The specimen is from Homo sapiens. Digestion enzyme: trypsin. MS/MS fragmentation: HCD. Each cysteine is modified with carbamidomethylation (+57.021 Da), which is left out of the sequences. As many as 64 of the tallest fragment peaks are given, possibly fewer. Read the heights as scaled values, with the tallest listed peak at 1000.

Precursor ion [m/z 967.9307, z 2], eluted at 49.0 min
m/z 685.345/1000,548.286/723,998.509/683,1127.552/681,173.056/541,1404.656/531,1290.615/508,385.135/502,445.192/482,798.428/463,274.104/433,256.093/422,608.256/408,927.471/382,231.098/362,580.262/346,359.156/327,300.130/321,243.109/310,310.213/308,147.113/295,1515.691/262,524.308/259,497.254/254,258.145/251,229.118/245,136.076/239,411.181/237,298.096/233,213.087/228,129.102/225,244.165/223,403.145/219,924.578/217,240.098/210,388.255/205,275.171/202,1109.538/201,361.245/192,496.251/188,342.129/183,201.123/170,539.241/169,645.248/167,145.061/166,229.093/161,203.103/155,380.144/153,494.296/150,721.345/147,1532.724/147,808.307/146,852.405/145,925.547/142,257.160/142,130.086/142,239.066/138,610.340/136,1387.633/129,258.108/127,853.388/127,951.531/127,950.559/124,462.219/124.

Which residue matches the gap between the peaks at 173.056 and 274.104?
Observed 101.048, residue mass 101.048, matched to threonine (T).

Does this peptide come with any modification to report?
Yes, it is modified: carbamylation on the N-terminus.

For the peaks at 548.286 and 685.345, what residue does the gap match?
The gap equals 137.059 and corresponds to histidine (H), which has a residue mass of 137.059.

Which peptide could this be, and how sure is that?
(+43.01)-ETEQNYEAEIHCLQK
Match probability: 99%

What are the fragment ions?
ion	m/z
y1	147.113
y2	275.171
y3	388.255
y4	548.286
y5	685.345
y6	798.428
y7	927.471
y8	998.509
y9	1127.552
y10	1290.615
y11	1404.656
y12	1532.724
b1	173.056
b2	274.104
b3	403.145
b5	645.248
b6	808.307
y1-H2O	129.102
y1-NH3	130.086
y2-H2O	257.160
y2-NH3	258.145
y9-H2O	1109.538
y11-NH3	1387.633
y12-NH3	1515.691
b2-H2O	256.093
b3-H2O	385.135
a1	145.061
internal TE-CO	203.103
internal TE-H2O	213.087
internal TE	231.098
internal EQ-H2O	240.098
internal QN	243.109
internal EQ	258.108
internal HC	298.096
internal TEQ	359.156
internal IHC	411.181
internal HCLQ	539.241
Imm-Y	136.076

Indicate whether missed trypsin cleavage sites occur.
No missed sites.

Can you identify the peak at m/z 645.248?
The m/z 645.248 peak is b5, meaning the first 5 residues (ETEQN), charge 1+.

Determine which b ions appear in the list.
b1, b2, b3, b5 and b6.